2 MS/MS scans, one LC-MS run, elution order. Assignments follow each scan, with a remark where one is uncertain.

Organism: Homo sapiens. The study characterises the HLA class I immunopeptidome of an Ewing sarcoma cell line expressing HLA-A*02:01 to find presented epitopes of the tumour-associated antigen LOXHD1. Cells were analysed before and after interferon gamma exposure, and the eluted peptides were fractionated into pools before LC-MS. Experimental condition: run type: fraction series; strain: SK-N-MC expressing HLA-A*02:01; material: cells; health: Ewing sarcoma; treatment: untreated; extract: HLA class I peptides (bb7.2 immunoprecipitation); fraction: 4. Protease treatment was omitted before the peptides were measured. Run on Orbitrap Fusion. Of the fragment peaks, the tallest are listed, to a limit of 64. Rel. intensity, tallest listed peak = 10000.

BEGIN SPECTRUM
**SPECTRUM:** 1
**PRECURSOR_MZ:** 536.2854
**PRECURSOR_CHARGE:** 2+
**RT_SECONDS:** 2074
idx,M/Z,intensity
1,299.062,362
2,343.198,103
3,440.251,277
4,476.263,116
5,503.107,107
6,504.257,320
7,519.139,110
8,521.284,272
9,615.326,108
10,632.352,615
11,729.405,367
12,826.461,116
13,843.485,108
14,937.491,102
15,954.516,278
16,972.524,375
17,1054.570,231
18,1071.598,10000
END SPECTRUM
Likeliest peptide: unassigned

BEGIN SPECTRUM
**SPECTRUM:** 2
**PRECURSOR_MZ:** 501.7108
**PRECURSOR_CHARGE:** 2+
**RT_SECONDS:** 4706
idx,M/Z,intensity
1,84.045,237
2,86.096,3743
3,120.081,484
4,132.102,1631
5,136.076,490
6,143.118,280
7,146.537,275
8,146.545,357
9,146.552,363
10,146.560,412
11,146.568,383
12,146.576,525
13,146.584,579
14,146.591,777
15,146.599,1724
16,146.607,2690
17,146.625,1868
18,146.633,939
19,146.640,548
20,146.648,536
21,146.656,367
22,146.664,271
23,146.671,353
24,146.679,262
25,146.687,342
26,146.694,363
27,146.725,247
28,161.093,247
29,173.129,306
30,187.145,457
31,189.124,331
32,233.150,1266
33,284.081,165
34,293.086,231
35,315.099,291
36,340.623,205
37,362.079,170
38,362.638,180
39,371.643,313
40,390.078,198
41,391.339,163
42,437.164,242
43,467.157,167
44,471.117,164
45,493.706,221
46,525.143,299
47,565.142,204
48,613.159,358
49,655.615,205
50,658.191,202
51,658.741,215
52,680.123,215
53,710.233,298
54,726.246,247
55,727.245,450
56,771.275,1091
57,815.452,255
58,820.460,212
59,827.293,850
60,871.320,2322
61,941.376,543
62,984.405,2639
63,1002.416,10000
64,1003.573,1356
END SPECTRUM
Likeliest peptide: no confident match